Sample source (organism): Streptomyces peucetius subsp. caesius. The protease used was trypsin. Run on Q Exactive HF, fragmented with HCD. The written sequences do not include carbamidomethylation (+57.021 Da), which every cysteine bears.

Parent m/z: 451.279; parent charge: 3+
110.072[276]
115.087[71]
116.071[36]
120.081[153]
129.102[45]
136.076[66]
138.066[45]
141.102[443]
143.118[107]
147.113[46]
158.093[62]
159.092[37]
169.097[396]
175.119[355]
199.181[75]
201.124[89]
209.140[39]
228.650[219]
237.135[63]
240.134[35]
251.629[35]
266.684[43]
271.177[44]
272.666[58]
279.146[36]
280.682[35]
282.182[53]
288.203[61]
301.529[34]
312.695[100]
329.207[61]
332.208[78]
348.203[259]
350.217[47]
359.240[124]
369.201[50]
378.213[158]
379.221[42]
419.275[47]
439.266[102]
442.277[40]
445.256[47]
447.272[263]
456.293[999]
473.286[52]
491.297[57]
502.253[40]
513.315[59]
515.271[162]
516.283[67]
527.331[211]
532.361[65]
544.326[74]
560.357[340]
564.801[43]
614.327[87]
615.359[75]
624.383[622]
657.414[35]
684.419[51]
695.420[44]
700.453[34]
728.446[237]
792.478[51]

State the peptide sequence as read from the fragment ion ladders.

From precursor m/z 451.279 and charge 3+, the neutral mass comes to 1350.815 Da.

y series read C-terminus first; origin at water plus a proton (19.018):
y1 175.119: +156.101 = R
y2 288.203: +113.084 = L/I
y3 359.240: +71.037 = A
y4 456.293: +97.053 = P
y5 527.331: +71.038 = A
y6 624.383: +97.052 = P
y7 695.420: +71.037 = A
y8 792.478: +97.058 = P
Gap between the last y ion and the whole peptide (MH+): 559.34 = an unresolved gap

b ions read from the N-terminal end; the starting point is a proton (1.007):
b 348.203: +347.196 = an unresolved gap
b 447.272: +99.069 = V
b 560.357: +113.085 = L/I
b 657.414: +97.057 = P
b 728.446: +71.032 = A

Combined: <347.196>VLPAPAPALR. These steps give only the mass of each gap. I and L are not distinguished.

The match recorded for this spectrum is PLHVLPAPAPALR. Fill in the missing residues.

347.196 Da is PLH, whose residues add up to 347.196.
Calculated mass 1350.814 Da; observed 1350.815 Da.

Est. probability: 99%
Fragment matches: 110.072 (imm H), 141.102 (internal PA-CO), 158.093 (y1-NH3+), 169.097 (internal PA), 175.119 (y1+), 209.140 (internal HV-CO), 228.650 (y4++), 237.135 (internal HV), 240.134 (internal APA), 271.177 (y2-NH3+), 280.682 (b5++), 282.182 (internal LPA), 288.203 (y2+), 312.695 (y6++), 329.207 (b6++), 348.203 (b3+), 350.217 (internal LHV), 359.240 (y3+), 419.275 (a4+), 439.266 (y4-NH3+), 447.272 (b4+), 456.293 (y4+), 527.331 (y5+), 532.361 (a5+), 560.357 (b5+), 624.383 (y6+), 657.414 (b6+), 695.420 (y7+), 700.453 (a7+), 728.446 (b7+), 792.478 (y8+)